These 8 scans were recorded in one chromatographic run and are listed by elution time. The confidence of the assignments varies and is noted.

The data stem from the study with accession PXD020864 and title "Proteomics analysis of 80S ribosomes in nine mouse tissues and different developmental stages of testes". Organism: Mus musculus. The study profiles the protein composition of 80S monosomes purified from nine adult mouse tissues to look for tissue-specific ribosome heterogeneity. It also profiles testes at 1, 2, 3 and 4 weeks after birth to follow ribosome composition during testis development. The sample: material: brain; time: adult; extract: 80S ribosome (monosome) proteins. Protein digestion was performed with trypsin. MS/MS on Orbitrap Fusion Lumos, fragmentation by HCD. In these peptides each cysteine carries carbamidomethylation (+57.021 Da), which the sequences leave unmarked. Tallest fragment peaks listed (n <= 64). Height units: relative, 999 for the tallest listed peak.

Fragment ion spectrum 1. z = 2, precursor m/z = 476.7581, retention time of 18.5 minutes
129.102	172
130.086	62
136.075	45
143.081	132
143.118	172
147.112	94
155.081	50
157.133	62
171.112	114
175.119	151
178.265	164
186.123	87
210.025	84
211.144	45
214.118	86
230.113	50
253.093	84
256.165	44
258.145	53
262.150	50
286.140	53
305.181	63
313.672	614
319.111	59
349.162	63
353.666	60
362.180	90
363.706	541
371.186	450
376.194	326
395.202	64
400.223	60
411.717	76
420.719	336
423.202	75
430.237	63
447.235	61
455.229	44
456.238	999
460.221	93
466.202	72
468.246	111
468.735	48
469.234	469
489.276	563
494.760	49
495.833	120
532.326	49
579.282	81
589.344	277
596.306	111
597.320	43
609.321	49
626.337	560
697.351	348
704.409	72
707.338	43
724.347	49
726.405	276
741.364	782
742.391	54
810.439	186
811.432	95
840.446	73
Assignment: AALTQYSAK
Probability correct: 90%
Monoisotopic mass: 951.5025 Da; Protein match: SRC kinase signaling inhibitor 1 (Srcin1, Q9QWI6); Taxon: Mus musculus; Residues the ladder does not order: S7-A8
Interpreted peaks: 147.112 [y1+], 305.181 [y3+], 468.246 [y4+], 596.306 [y5+], 697.351 [y6+], 810.439 [y7+], 143.081 [b2+], 256.165 [b3+], 129.102 [y1-H2O+], 130.086 [y1-NH3+], 579.282 [y5-NH3+], 136.075 [Y immonium]

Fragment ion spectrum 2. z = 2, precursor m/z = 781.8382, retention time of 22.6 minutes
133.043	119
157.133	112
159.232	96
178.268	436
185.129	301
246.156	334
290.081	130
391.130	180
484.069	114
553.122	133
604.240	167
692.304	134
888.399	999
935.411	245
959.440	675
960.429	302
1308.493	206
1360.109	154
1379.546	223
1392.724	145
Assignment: CETNVAPNCGVDAR
Probability correct: 90%
Monoisotopic mass: 1561.6613 Da; Protein match: Protein kinase C epsilon type (Prkce, P16054); Taxon: Mus musculus; Residues the ladder does not order: C1-E2, N4-V5, P7-D12, A13-R14
Interpreted peaks: 246.156 [y2+], 888.399 [y8+], 959.440 [y9+], 290.081 [b2+], 391.130 [b3+], 604.240 [b5+], 133.043 [a1+]

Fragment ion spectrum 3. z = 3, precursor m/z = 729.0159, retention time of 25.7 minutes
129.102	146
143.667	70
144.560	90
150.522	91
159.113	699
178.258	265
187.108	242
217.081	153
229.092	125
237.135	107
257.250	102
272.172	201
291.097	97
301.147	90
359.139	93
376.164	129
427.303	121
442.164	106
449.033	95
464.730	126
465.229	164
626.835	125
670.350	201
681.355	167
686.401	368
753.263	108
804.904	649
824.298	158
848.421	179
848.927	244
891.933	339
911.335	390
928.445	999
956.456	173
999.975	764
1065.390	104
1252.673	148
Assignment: SVSESSPGDSPVKPPEGSSGAAR
Probability correct: 90%
Monoisotopic mass: 2184.0295 Da; Protein match: Caskin-1 (Caskin1, Q6P9K8); Taxon: Mus musculus; Residues the ladder does not order: S1-V2, P7-D9, P11-K13, P14-R23
Interpreted peaks: 928.445 [y10+], 464.730 [y10++], 1252.673 [y13+], 626.835 [y13++], 670.350 [y14++], 804.904 [y17++], 848.421 [y18++], 891.933 [y19++], 956.456 [y20++], 999.975 [y21++], 187.108 [b2+], 159.113 [a2+], 217.081 [int SE], 848.927 [y18++ iso1]

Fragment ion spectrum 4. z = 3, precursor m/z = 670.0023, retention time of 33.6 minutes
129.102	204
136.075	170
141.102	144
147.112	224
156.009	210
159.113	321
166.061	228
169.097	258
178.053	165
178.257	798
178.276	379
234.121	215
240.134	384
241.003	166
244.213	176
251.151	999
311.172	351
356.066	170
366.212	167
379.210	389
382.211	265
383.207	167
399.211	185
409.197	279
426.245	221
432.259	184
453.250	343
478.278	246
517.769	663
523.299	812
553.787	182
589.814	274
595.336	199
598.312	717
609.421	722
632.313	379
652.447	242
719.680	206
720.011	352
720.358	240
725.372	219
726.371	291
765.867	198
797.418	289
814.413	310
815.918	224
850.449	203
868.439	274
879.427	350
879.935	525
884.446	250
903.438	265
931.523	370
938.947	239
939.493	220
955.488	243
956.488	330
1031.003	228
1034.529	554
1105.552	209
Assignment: LHQVYFDAPSCVKGGTTK
Probability correct: 90%
Monoisotopic mass: 2006.9884 Da; Protein match: Synaptophysin (Syp, Q62277); Taxon: Mus musculus; Residues the ladder does not order: Y5-D7, P9-S10, C11-T17
Interpreted peaks: 147.112 [y1+], 850.449 [y8+], 1034.529 [y10+], 517.769 [y10++], 765.867 [y14++], 879.427 [y16++], 632.313 [y17+++], 251.151 [b2+], 379.210 [b3+], 478.278 [b4+], 903.438 [b7+], 129.102 [y1-H2O+], 938.947 [y17-H2O++], 136.075 [Y immonium], 879.935 [y16++ iso1]

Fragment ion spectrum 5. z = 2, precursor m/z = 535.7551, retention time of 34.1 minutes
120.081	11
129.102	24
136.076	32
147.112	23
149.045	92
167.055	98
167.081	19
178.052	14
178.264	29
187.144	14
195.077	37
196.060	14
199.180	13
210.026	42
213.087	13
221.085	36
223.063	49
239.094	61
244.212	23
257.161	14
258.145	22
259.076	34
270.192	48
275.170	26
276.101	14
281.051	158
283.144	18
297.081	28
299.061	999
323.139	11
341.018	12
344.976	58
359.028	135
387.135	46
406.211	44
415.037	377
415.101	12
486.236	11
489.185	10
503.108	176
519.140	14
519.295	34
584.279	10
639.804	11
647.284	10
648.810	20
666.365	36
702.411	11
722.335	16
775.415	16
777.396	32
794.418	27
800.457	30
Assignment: EM[Oxidation]QFLMQK
Probability correct: 90%
Monoisotopic mass: 1069.4936 Da; Protein match: Microtubule-associated protein 1A (Map1a, Q9QYR6); Taxon: Mus musculus; Residues the ladder does not order: E1-M2
Interpreted peaks: 147.112 [y1+], 275.170 [y2+], 406.211 [y3+], 519.295 [y4+], 666.365 [y5+], 794.418 [y6+], 129.102 [y1-H2O+], 257.161 [y2-H2O+], 258.145 [y2-NH3+], 777.396 [y6-NH3+], 213.087 [b2-CH4SO+], 259.076 [b2-H2O+], 387.135 [b3-H2O+], 647.284 [b5-H2O+], 120.081 [F immonium]

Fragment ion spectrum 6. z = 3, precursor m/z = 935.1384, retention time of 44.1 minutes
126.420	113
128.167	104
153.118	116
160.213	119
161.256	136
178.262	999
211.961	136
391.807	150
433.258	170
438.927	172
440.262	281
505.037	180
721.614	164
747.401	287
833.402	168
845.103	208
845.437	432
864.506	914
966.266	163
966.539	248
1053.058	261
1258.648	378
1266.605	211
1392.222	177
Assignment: SNSPWQANRPTAPGTSWTPQAKPAPR
Probability correct: 60%
Interpreted peaks: 440.262 [y4+], 864.506 [y8+], 747.401 [y14++], 1266.605 [b24++]

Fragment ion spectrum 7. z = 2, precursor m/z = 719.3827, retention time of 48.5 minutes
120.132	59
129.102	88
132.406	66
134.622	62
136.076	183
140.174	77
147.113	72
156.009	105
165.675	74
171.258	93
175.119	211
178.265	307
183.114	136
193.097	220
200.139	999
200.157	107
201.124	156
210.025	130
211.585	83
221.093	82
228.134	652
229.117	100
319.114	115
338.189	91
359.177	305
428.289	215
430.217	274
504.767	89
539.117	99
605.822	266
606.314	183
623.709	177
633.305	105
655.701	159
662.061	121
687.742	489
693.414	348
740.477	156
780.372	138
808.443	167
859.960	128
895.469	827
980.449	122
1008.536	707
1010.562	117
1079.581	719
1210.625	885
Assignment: NIMALSDGGKLYR
Probability correct: 90%
Monoisotopic mass: 1436.7446 Da; Protein match: Calbindin (Calb1, P12658); Taxon: Mus musculus; Residues the ladder does not order: N1-I2, G8-Y12
Interpreted peaks: 175.119 [y1+], 693.414 [y6+], 808.443 [y7+], 895.469 [y8+], 1008.536 [y9+], 504.767 [y9++], 1079.581 [y10+], 1210.625 [y11+], 605.822 [y11++], 228.134 [b2+], 359.177 [b3+], 430.217 [b4+], 200.139 [a2+], 183.114 [int LS-H2O], 201.124 [int LS], 136.076 [Y immonium]

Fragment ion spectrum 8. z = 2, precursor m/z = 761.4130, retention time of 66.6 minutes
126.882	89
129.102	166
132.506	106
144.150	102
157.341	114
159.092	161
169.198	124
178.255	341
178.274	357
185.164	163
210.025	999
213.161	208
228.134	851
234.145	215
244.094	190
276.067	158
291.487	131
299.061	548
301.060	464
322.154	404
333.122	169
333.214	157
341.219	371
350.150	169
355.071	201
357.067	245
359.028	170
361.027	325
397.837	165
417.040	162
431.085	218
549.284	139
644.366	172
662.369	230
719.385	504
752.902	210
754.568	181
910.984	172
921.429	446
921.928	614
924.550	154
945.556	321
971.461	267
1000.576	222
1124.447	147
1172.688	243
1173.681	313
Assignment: WYGGILLGPDRFK
Probability correct: 90%
Monoisotopic mass: 1520.8140 Da; Protein match: Protein IMPACT (Impact, O55091); Taxon: Mus musculus; Residues the ladder does not order: W1-Y2, G3-I5, P9-K13
Interpreted peaks: 662.369 [y5+], 719.385 [y6+], 945.556 [y8+], 1172.688 [y11+], 350.150 [b2+], 129.102 [y1-H2O+], 322.154 [a2+], 752.902 [p-NH3++], 159.092 [W immonium]
Another precursor seems to contribute: GAVLVCDMSSNFLSRPVDVSK/3 at m/z 761.05, with 228.134 [b3+], 234.145 [y2+], 333.214 [y3+], 341.219 [b4+], 644.366 [y6+]